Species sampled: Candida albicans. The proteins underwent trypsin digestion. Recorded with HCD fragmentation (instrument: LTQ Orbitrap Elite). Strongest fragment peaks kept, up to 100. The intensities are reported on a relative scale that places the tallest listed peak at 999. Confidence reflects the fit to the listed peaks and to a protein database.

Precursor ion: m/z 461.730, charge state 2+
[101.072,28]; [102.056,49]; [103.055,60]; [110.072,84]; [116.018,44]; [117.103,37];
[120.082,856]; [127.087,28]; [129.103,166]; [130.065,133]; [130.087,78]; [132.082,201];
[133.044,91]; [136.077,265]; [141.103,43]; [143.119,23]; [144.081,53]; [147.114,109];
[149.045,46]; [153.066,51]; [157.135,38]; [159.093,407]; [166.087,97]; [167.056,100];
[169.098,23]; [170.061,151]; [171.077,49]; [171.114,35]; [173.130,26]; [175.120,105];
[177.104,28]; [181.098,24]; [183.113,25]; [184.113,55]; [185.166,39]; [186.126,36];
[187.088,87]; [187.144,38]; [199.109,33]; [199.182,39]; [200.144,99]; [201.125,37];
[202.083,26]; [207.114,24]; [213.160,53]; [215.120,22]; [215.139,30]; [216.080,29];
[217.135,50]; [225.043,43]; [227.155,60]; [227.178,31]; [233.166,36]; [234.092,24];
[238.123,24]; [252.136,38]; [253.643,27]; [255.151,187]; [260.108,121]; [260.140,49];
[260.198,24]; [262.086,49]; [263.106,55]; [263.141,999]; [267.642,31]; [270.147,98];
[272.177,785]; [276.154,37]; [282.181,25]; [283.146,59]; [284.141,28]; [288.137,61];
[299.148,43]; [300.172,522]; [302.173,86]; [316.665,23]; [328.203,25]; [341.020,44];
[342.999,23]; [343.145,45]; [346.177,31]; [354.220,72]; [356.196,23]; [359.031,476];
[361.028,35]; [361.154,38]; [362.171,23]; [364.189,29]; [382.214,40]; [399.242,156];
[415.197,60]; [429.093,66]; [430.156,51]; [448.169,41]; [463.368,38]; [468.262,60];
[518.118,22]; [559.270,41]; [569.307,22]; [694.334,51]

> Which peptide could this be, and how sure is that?
WIVC[Carbamidomethyl]TPF
Conf.: high, 90%
Close rivals: n/a

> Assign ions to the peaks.
263.141 -> y2; 120.082 -> imm(F); 272.177 -> a2; 300.172 -> b2; 159.093 -> imm(W); 399.242 -> b3; 260.108 -> VC[Carbamidomethyl] internal; 166.087 -> y1; 133.044 -> imm(C(cam)); 213.160 -> IV internal; 262.086 -> C[Carbamidomethyl]T internal; 343.145 -> VC[Carbamidomethyl]T-18 internal; 559.270 -> b4; 185.166 -> IV-28 internal; 361.154 -> VC[Carbamidomethyl]T internal; 171.114 -> TP-28 internal; 199.109 -> TP internal; 346.177 -> y3-18; 364.189 -> y3; 234.092 -> C[Carbamidomethyl]T-28 internal; 181.098 -> TP-18 internal

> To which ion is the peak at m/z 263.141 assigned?
m/z 263.141 is y2: the last 2 residues (PF), charge 1+.

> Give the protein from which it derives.
Delta(7)-sterol 5(6)-desaturase ERG3 (ERG3, Q59VG6), residues 245 to 251.

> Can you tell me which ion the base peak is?
Peak m/z 263.141 -> y2: the last 2 residues (PF), charge 1+.